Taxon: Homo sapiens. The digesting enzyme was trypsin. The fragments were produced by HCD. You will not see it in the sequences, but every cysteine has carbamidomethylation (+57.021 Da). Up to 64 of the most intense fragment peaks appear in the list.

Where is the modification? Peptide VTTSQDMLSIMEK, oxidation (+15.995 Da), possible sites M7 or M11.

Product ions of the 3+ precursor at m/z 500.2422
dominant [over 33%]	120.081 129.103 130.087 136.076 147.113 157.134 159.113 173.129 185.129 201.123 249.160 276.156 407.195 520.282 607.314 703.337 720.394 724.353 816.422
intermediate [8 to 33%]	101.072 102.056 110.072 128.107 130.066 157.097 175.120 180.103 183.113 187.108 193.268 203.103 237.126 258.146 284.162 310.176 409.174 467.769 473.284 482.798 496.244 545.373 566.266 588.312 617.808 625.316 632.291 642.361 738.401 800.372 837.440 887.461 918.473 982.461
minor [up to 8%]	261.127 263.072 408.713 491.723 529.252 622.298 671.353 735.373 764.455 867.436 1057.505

The site is M7: VTTSQDM(+15.99)LSIMEK. y3 at 407.195, y5 at 607.314 and y6 at 720.394: consistent with M7, not with M11.

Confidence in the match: 99%
Peak identities: 101.072 (imm. Q); 102.056 (imm. E); 129.103 (y1-H2O); 130.066 (y2-NH3++); 130.087 (y1-NH3); 147.113 (y1); 173.129 (a2); 183.113 (b2-H2O); 201.123 (b2); 258.146 (y2-H2O); 276.156 (y2); 284.162 (b3-H2O); 407.195 (y3); 520.282 (y4); 607.314 (y5); 632.291 (b6); 720.394 (y6); 867.436 (y7); 982.461 (y8)